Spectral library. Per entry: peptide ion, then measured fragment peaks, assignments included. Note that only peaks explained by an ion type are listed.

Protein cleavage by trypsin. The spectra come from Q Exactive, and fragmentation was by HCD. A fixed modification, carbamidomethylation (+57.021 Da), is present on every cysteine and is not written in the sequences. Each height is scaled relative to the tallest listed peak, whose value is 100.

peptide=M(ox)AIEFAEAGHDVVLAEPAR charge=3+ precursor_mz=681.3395
-----
155.081=15 b2-CH4SO;
157.133=9 internal AI-CO;
173.092=18 internal AE-CO;
175.119=33 y1;
185.128=11 internal AI;
191.085=100 a2;
195.087=8 internal GH;
201.087=16 internal AE;
215.139=26 internal IE-CO;
219.079=89 b2;
219.112=11 internal FA;
243.134=31 internal IE;
249.123=13 internal EF-CO;
253.093=12 internal HD;
268.165=41 b3-CH4SO;
277.118=13 internal EF;
304.168=10 a3;
310.114=10 internal GHD;
314.171=8 internal AIE;
326.182=26 y3-NH3;
330.144=9 internal EFA-H2O;
332.163=92 b3;
343.208=87 y3;
348.155=16 internal EFA;
381.150=12 internal AGHD;
397.207=8 b4-CH4SO;
461.207=8 b4;
472.252=24 y4;
543.288=57 y5;
553.801=21 y10++;
582.312=9 y11++;
617.829=20 y12++;
656.372=76 y6;
660.005=9 prec-CH4SO+++;
673.348=9 y13-H2O++;
717.870=32 y14++;
755.440=65 y7;
791.404=35 y15++;
846.919=20 y16-H2O++;
854.508=53 y8;
855.925=47 y16++;
912.466=23 y17++;
969.536=73 y9;
1106.594=24 y10;
1163.616=51 y11;
1234.653=33 y12;
1363.696=16 y13;
1434.730=12 y14
-----
Assignment confidence: near certain

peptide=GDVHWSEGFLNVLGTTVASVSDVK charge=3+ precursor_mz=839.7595
-----
173.128=6 internal TV-CO;
186.123=18 internal NV-CO;
187.107=9 internal SV;
201.123=9 internal TV;
205.097=7 b4++;
214.118=13 internal NV;
228.134=32 internal LN;
246.181=33 y2;
302.134=5 internal VSD;
324.145=6 internal HW;
327.202=10 internal LNV;
361.207=11 y3;
381.188=11 a4;
389.166=6 internal SVSD;
409.182=27 b4;
430.229=5 y4-H2O;
448.239=40 y4;
508.216=9 b9++;
547.308=14 y5;
564.759=13 b10++;
567.267=10 a5;
595.261=27 b5;
613.271=8 b11-NH3++;
621.779=17 b11++;
622.280=19 b11++ isotope;
634.340=42 y6;
662.803=5 b12-NH3++;
671.313=31 b12++;
682.294=12 b6;
705.377=72 y7;
793.327=6 b7-H2O;
804.445=35 y8;
811.335=14 b7;
868.357=23 b8;
905.493=28 y9;
987.430=16 a9;
997.414=5 b9-H2O;
1006.540=22 y10;
1015.425=74 b9;
1045.552=23 y11-H2O;
1063.562=100 y11;
1128.510=36 b10;
1158.636=15 y12-H2O;
1176.646=42 y12;
1242.552=51 b11;
1341.620=25 b12
-----
Assignment confidence: near certain